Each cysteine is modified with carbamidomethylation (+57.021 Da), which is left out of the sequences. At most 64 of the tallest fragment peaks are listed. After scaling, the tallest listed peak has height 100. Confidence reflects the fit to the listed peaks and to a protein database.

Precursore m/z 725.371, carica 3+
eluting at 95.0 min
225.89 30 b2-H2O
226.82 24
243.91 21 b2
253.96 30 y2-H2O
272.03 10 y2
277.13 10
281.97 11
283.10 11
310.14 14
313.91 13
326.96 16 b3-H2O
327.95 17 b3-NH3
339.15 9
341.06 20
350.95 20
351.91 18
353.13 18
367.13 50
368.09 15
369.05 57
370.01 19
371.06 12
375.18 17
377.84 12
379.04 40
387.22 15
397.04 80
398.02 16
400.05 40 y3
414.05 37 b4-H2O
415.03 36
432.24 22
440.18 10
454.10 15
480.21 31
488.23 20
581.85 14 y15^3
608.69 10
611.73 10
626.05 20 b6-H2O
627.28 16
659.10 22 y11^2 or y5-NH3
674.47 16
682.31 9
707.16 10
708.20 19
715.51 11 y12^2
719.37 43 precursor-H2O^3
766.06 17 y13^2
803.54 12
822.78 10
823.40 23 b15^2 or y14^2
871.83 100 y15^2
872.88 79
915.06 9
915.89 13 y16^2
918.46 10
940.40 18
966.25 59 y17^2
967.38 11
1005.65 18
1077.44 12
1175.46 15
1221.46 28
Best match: QDTSPDTLVVTANRFEQPR (prob. 99%)
Modifications: none
Share of listed intensity explained: 36%
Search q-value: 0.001
Organism: Escherichia coli
Order not shown by the fragments: Q1-D2, P5-D6, L8-E16, P18-R19

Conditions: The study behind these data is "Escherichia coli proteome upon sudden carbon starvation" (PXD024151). Sample origin: Escherichia coli. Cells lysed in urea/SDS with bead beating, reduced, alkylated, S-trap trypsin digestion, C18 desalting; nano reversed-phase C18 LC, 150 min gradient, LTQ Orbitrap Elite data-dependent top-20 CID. The sample: material: cells. The proteins underwent trypsin digestion. The fragmentation method was CID, and the measurements were made on LTQ Orbitrap Elite. Fragments were measured at unit resolution, so match them within 0.5 m/z.